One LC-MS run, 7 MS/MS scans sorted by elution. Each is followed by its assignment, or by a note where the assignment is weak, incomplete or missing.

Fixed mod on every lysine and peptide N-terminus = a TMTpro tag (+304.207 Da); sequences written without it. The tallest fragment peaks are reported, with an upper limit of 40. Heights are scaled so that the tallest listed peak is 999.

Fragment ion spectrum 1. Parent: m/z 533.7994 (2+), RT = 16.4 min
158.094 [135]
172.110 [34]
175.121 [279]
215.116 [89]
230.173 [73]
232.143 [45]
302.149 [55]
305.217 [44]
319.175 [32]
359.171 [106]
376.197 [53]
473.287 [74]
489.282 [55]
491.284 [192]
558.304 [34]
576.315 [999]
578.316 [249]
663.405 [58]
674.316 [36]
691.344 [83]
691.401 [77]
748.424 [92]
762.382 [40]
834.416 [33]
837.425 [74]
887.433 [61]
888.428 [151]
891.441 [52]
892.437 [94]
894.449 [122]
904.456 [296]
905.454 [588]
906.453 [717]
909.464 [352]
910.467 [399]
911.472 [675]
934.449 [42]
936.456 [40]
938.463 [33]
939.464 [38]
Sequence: ADSIGSGR
Match confidence: 0.99
Source protein: Arf-GAP with GTPase, ANK repeat and PH domain-containing protein 1 (Agap1, Q8BXK8) | Organism: Mus musculus | Neutral mass: 1065.584 Da
Assignments:
mz,ion
576.315,y6
175.121,y1
578.316,b3
491.284,b2
158.094,y1-NH3
359.171,y4-NH3
748.424,b5
215.116,y2-NH3
691.344,y7
691.401,b4
663.405,a4
302.149,y3-NH3
489.282,y5
376.197,y4
232.143,y2
305.217,intact tag
674.316,y7-NH3
558.304,y6-H2O
319.175,y3

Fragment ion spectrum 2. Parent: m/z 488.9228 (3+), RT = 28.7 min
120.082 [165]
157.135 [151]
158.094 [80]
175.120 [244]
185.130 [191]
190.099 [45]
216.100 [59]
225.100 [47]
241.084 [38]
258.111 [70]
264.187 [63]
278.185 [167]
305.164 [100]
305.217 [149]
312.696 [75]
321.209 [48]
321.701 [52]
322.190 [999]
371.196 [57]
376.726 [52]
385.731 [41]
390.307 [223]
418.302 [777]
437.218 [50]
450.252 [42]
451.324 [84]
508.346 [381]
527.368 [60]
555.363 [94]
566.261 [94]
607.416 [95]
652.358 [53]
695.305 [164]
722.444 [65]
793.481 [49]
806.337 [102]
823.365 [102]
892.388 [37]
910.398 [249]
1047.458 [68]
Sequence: LHSQEEDFR
Match confidence: 0.99
Source protein: GRIP1-associated protein 1 (Gripap1, Q8VD04) | Organism: Mus musculus | Neutral mass: 1463.747 Da
Assignments:
mz,ion
322.190,y2
418.302,b1
910.398,y7
175.120,y1
390.307,a1
278.185,b2++
120.082,imm(F)
695.305,y5
305.217,intact tag
806.337,y6-NH3
823.365,y6
305.164,y2-NH3
555.363,b2
566.261,y4
158.094,y1-NH3
312.696,b3-H2O++
258.111,internal-QE
1047.458,y8
527.368,a2
216.100,internal-SQ
376.726,b4-H2O++
321.701,b3++
437.218,y3
225.100,internal-HS
450.252,b5++
385.731,b4++
892.388,y7-H2O

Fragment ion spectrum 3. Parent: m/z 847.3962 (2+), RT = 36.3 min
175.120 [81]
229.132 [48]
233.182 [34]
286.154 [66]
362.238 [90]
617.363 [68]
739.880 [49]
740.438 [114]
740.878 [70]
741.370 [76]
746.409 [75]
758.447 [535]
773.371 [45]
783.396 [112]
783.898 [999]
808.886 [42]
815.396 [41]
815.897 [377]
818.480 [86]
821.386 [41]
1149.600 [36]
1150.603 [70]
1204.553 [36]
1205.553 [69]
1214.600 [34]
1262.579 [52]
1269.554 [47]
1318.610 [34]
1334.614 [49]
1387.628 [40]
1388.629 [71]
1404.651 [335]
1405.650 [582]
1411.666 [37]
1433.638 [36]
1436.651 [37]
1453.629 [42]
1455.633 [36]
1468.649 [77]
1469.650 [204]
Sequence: GPSAEM(ox)QGYM(ox)MR
Match confidence: 0.70
Other contenders: GPSAEM(ox)QGYMM(ox)R 0.15; anything else 0.15
The peaks do not settle the modification site.
Source protein: Ras/Rap GTPase-activating protein SynGAP (Syngap1, F6SEU4) | Organism: Mus musculus | Neutral mass: 1692.778 Da
Assignments (first sequence):
mz,ion
362.238,b1
175.120,y1
746.409,b5
1388.629,b10
617.363,b4
815.396,precursor-CH4SO++

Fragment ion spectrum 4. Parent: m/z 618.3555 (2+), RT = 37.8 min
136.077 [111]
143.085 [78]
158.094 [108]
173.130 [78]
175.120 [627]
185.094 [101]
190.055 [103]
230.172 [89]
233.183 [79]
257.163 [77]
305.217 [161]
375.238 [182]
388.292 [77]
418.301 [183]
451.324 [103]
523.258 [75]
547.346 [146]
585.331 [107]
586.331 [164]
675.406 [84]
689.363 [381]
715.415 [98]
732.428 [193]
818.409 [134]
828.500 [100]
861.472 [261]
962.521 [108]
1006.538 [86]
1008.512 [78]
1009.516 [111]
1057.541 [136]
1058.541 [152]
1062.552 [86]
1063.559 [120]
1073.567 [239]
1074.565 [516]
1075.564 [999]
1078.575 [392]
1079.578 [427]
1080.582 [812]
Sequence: LEAGGETVR
Match confidence: 0.99
Source protein: Anoctamin-4 (Ano4, Q8C5H1) | Organism: Mus musculus | Neutral mass: 1234.696 Da
Assignments:
mz,ion
175.120,y1
689.363,y7
861.472,b6
732.428,b5
418.301,b1
375.238,y3
305.217,intact tag
547.346,b2
818.409,y8
158.094,y1-NH3
962.521,b7
675.406,b4
257.163,y2-NH3

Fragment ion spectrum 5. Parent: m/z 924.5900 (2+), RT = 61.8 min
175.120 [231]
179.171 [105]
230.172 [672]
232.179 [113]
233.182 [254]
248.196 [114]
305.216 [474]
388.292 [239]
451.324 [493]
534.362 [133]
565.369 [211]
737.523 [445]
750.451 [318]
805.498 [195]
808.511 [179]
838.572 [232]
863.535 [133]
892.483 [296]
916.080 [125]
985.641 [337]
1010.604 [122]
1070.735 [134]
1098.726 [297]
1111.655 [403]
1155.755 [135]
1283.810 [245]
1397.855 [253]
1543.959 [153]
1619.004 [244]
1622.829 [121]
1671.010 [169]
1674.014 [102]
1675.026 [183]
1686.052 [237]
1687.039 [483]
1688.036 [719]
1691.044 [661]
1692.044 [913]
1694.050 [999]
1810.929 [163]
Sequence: KTFLGQNK
Match confidence: 0.99
Source protein: Protein RUFY3 (Rufy3, Q9D394) | Organism: Mus musculus | Neutral mass: 1847.165 Da
Assignments:
mz,ion
451.324,y1
305.216,intact tag
737.523,b1
1111.655,y7
985.641,b3
750.451,y4
1098.726,b4
1397.855,b7
1283.810,b6
838.572,b2
565.369,y2
1155.755,b5
1070.735,a4
863.535,y5
916.080,precursor-NH3++
1010.604,y6

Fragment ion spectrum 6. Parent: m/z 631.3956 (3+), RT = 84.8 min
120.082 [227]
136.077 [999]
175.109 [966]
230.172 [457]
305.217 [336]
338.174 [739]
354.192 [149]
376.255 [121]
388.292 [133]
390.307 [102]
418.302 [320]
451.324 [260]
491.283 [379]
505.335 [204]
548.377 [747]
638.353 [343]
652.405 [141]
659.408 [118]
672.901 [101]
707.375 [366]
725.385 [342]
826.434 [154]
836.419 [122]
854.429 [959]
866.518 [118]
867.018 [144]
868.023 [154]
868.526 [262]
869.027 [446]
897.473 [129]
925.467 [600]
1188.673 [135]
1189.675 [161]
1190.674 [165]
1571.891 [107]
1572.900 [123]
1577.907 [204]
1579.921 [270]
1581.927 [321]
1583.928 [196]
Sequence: LSFMKEPK
Match confidence: 0.99
Source protein: Ankyrin-2 (Ank2, Q8C8R3) | Organism: Mus musculus | Neutral mass: 1891.165 Da
Assignments:
mz,ion
548.377,y2
305.217,intact tag
418.302,b1
451.324,y1
120.082,imm(F)
505.335,b2
652.405,b3
659.408,y3-H2O
390.307,a1
672.901,b6++

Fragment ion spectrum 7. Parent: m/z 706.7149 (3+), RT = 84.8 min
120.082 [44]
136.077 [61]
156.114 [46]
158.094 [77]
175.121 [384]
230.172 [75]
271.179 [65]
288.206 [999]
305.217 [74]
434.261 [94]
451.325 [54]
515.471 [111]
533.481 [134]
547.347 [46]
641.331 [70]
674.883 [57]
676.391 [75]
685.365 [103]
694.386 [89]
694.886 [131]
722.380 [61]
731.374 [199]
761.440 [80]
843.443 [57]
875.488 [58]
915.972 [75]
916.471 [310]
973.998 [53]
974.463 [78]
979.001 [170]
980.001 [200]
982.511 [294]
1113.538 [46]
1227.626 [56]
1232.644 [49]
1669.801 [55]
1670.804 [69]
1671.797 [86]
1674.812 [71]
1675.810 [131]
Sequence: ELEQAIRGADAQEDLR
Match confidence: 0.99
Source protein: Protein kinase C and casein kinase substrate in neurons protein 1 (Pacsin1, Q61644) | Organism: Mus musculus | Neutral mass: 2117.123 Da
Assignments:
mz,ion
288.206,y2
175.121,y1
731.374,y6
694.886,b10++ isotope
434.261,b1
694.386,b10++
974.463,y9
158.094,y1-NH3
676.391,b3
915.972,b14++
305.217,intact tag
271.179,y2-NH3
875.488,b5
1113.538,y10-NH3
547.347,b2

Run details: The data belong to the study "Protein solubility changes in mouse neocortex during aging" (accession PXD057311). The sample comes from Mus musculus. Sample conditions: run type: fraction series; material: neocortex; fraction: basic pH fraction 42. Protease used: trypsin. Instrument: Orbitrap Exploris 480 (fragmentation by HCD).